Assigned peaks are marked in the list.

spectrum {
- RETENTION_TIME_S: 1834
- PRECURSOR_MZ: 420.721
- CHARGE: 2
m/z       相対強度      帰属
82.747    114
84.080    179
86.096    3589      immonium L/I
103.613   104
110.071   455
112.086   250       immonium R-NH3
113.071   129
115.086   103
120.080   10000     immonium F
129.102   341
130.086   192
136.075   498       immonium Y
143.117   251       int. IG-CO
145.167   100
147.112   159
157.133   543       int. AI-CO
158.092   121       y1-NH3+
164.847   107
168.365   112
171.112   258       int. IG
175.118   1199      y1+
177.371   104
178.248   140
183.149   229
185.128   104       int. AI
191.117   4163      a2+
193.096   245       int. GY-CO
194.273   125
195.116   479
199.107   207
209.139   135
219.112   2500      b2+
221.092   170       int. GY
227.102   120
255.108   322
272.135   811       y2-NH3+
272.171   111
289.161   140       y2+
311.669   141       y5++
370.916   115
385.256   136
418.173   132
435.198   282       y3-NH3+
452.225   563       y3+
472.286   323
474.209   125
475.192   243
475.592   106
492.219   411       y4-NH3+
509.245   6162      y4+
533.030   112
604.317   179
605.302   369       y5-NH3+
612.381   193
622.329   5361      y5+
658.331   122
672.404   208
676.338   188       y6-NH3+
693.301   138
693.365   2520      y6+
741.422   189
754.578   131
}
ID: FAIGYNR
ID confidence: confident, 99%
Modifications: none | Elemental formula: C39H57N11O10 | Cleavages seen: 6 of 6 | Neutral mass: 839.427 Da

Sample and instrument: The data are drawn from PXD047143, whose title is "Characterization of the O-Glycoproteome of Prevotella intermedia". organism=Prevotella intermedia ATCC 25611 = DSM 20706. The sample: strain: ATCC 25611. The protein sample was treated with trypsin for digestion. Note that the instrument was Orbitrap Fusion Lumos.